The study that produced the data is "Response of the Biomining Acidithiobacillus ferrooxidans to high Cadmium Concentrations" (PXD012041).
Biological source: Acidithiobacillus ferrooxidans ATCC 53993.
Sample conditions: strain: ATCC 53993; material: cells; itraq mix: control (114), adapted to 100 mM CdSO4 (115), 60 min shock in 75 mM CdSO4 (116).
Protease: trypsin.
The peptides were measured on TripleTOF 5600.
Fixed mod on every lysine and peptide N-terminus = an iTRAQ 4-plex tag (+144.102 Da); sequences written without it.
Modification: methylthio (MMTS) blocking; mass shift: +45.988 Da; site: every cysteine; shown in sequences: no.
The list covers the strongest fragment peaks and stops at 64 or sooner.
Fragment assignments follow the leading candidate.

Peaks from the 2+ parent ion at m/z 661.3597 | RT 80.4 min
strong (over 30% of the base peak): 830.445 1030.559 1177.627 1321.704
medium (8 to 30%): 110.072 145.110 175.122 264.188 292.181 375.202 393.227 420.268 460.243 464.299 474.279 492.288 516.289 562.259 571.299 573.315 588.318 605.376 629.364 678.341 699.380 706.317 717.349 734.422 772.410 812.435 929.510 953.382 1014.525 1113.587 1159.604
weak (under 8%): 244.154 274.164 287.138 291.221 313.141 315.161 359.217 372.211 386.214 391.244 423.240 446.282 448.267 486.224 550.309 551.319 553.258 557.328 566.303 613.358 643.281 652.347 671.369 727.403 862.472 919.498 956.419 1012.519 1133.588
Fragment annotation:
y1 +R: 175.122
y4 +GVE: 460.243
y5 +Q: 588.318
y6 +E: 717.349
y7 +L: 830.445
y8 +V: 929.510
y9 +T: 1030.559
b1 +F: 292.181
b2 +T: 393.227
b3 +V: 492.288
b4 +L: 605.376
b5 +E: 734.422
b6 +Q: 862.472
b7 +G: 919.498
y2-NH3: 287.138
y7-H2O: 812.435
b3-H2O: 474.279
a3: 464.299
intact tag: 145.110
Peptide call: FTVLEQGVER [very high, 99%]
Mods: only the fixed ones
Chemical formula: C56[13C]3H96N15[15N]O18
Calculated monoisotopic mass: 1320.7160 Da
Protein match: UDP-N-acetylmuramate--L-alanyl-gamma-D-glutamyl-meso-2,6-diaminoheptandioate ligase (mpl, A0A2W1K762)
Residues: 259-268
Stretches of unproven order: V8-E9